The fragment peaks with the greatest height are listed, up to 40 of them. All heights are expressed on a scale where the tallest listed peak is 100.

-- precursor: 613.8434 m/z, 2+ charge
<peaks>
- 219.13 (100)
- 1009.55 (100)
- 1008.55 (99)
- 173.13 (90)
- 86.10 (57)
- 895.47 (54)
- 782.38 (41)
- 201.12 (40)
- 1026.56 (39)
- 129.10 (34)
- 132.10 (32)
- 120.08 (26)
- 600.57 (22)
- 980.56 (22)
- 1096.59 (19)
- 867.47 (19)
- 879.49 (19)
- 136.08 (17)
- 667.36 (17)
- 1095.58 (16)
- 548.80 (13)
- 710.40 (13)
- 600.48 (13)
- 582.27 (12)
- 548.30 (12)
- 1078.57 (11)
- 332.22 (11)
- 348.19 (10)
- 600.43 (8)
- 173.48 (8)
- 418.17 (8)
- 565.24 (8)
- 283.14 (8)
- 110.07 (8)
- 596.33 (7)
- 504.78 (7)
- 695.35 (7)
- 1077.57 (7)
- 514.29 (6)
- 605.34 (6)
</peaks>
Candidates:
* SLFYRDIISI (secure)
Molecular formula: C58H91N13O16
Error: +1.3 ppm
Matched intensity: 84%
Source protein: X-ray repair cross-complementing protein 6 (XRCC6, P12956)
Protein positions: 214-223
Taxon: Homo sapiens
Measured neutral mass: 1225.672 Da
Peak assignments: y_1 at 132.10; y_2 at 219.13; y_3 at 332.22; y_7 at 879.49; y_8 at 1026.56; b_2 at 201.12; b_3 at 348.19; b_5 at 667.36; b_6 at 782.38; b_7 at 895.47; b_8 at 1008.55; b_8^2 at 504.78; b_9 at 1095.58; b_9^2 at 548.30; b_9-H2O at 1077.57; a_2 at 173.13; a_7 at 867.47; a_8 at 980.56; int(FYRD) at 582.27; immonium L/I at 86.10; immonium F at 120.08; immonium Y at 136.08; b_9^2 M+1 at 548.80; b_8 M+1 at 1009.55; b_9 M+1 at 1096.59

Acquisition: Derived from Homo sapiens. Recorded for this sample: run type: fraction series; strain: SK-N-MC expressing HLA-A*02:01; material: cells; health: Ewing sarcoma; treatment: interferon gamma; dose: 100 IU/mL; time: 24 h; extract: HLA class I peptides (bb7.2 immunoprecipitation); fraction: 7. Digestion protocol: none (no protease). Which instrument and fragmentation? Orbitrap Fusion and HCD.